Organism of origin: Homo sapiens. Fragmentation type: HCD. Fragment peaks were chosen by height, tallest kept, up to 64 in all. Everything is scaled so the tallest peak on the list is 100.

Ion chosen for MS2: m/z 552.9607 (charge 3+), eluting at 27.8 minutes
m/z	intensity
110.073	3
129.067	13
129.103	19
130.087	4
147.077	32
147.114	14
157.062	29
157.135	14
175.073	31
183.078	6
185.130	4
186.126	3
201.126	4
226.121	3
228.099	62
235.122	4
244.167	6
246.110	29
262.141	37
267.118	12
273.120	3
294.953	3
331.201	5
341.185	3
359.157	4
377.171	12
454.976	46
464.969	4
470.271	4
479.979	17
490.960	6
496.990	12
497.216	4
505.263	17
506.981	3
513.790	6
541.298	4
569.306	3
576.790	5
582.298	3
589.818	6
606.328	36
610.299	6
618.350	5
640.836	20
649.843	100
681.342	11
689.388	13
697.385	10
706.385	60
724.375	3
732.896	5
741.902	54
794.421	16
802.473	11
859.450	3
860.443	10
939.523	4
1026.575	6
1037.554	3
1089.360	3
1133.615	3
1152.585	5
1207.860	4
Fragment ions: 147.11 is y1 | 262.14 is y2 | 377.17 is y3 | 505.26 is y4 | 618.35 is y5 | 689.39 is y6 | 802.47 is y7 | 470.27 is y8^2 | 513.79 is y9^2 | 606.33 is y11^2 | 649.84 is y12^2 | 706.39 is y13^2 | 741.90 is y14^2 | 175.07 is b2 | 246.11 is b3 | 129.10 is y1-H2O | 130.09 is y1-NH3 | 359.16 is y3-H2O | 569.31 is y10-NH3^2 | 640.84 is y12-H2O^2 | 697.39 is y13-H2O^2 | 732.90 is y14-H2O^2 | 157.06 is b2-H2O | 228.10 is b3-H2O | 341.19 is b4-H2O | 147.08 is a2 | 157.14 is int. AL-CO | 185.13 is int. AL | 201.13 is int. LS | 273.12 is int. SGQ | 110.07 is H immonium
Putative peptide: SSALSGQSHLAIKDDK, probability 99%
Modifications: none
Formula: C69H117N21O26
Error: +7.5 ppm
Matched intensity: 73%
Bonds covered: 13 of 15
Observed mass: 1655.860 Da
Residues whose order the peaks leave open: G6-Q7